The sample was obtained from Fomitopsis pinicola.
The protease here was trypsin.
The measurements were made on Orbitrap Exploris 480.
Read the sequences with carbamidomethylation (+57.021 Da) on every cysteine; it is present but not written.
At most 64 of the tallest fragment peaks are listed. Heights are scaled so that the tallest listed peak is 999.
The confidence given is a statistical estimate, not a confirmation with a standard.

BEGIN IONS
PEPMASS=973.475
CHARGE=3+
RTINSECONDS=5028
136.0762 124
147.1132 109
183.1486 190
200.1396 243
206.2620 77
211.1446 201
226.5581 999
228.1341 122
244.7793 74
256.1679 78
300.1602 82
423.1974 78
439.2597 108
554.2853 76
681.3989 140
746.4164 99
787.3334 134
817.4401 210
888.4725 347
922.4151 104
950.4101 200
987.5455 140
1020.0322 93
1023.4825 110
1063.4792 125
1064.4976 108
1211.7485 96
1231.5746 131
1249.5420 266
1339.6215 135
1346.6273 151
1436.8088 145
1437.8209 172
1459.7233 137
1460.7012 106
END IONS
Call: EGHVSNYYLGEPILDDEVAAVQATAEK (0.90)
Chemical formula: C128H196N32O46
Theoretical neutral mass: 2917.3981 Da
Bond coverage: 10 of 26
Measured neutral mass: 2917.403 Da
Order taken from the database: E1-V4, S5-Y7, G10-E11, P12-I13, L14-E17, A20-E26
Peak labels: immonium Y (136.0762); y1 (147.1132); b4 (423.1974); b7 (787.3334); y8 (817.4401); y9 (888.4725); b8 (950.4101); y10 (987.5455); b9 (1063.4792); b11 (1249.5420); y14 (1459.7233)